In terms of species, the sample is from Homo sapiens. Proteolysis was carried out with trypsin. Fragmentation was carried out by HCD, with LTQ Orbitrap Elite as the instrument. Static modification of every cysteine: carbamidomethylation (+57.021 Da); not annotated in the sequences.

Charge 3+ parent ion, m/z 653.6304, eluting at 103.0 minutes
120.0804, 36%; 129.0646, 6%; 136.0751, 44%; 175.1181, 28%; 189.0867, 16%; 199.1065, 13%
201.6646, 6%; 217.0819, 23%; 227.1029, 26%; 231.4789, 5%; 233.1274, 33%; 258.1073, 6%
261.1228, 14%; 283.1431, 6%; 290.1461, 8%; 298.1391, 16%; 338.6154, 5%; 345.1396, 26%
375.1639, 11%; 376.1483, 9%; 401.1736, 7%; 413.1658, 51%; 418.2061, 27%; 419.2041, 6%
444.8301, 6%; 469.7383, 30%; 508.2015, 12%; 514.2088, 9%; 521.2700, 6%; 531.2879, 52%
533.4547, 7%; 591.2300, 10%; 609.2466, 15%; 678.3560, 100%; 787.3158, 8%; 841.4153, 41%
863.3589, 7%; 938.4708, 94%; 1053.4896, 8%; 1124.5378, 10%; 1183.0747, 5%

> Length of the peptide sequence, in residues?
16 amino acid residues.

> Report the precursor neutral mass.
First m/z − 1.00728, then × 3: 1957.869 Da.

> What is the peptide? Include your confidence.
  SEQYTPEADPYFIQDR [99%]

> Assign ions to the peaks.
120.0804,imm(F)
136.0751,imm(Y)
175.1181,y1
189.0867,a2
199.1065,TP internal
217.0819,b2
227.1029,PE internal
233.1274,PY-CO internal
258.1073,EQ internal
261.1228,PY internal
290.1461,y2
298.1391,PEA internal
345.1396,b3
376.1483,DPY internal
401.1736,y3-NH3
413.1658,PEAD internal
418.2061,y3
469.7383,y7 2+
508.2015,b4
531.2879,y4
591.2300,b5-H2O
609.2466,b5
678.3560,y5
841.4153,y6
938.4708,y7
1053.4896,y8
1124.5378,y9

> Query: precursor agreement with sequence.
That is an error of 0.0 ppm, since the calculated m/z is 653.6304.

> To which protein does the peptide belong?
Latent-transforming growth factor beta-binding protein 1 (LTBP1, Q14766), residues 1597 to 1612.